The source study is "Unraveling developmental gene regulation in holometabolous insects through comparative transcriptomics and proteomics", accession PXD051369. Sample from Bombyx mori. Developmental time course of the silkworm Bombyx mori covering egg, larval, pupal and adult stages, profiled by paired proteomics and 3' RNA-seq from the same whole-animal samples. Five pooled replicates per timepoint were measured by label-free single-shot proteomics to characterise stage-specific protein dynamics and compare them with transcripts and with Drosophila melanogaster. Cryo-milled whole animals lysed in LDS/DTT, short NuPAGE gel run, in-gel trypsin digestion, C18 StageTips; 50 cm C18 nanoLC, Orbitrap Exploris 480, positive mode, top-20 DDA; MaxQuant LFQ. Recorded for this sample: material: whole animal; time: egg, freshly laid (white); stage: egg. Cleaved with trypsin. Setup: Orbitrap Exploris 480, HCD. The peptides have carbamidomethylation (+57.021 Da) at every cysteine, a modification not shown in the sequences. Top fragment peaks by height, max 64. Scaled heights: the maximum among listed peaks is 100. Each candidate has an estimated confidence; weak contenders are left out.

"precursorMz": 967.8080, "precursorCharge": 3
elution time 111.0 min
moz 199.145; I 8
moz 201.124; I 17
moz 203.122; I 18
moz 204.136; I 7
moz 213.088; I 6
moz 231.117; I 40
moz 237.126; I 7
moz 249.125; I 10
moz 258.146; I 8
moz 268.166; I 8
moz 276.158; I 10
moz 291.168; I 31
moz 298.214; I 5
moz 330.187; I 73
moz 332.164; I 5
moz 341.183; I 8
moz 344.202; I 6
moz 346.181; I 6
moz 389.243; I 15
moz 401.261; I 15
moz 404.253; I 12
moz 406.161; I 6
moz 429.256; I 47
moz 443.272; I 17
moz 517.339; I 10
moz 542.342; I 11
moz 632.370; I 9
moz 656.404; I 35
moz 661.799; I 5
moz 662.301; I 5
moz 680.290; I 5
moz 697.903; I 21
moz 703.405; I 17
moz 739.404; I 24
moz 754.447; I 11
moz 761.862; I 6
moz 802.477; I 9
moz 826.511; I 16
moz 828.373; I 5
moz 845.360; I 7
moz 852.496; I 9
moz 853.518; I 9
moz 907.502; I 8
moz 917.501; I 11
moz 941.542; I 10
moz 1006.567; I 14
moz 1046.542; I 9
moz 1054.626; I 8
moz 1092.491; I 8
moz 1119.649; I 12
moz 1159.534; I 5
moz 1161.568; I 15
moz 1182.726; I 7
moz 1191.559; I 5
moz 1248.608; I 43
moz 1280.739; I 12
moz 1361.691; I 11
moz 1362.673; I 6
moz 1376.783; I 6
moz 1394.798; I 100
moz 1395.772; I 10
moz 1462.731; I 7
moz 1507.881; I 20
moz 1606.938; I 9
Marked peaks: 204.136 y2, 291.168 y3, 404.253 y4, 517.339 y5, 632.370 y6, 703.405 y7, 802.477 y8, 917.501 y9, 1046.542 y10, 1161.568 y11, 1248.608 y12, 1361.691 y13, 1462.731 y14, 201.124 b2, 1092.491 b10, 1191.559 b11, 346.181 b3-H2O, 761.862 b14-H2O^2+, 258.146 internal-ISG, 341.183 internal-KPD
Possible peptides:
- VTYN(+0.98)GSEKPDVTFTISDEDVADLISGK (90%)
Modified residues: deamidation on N4 | Mass error: +7.1 ppm | Bonds covered: 16 of 26 | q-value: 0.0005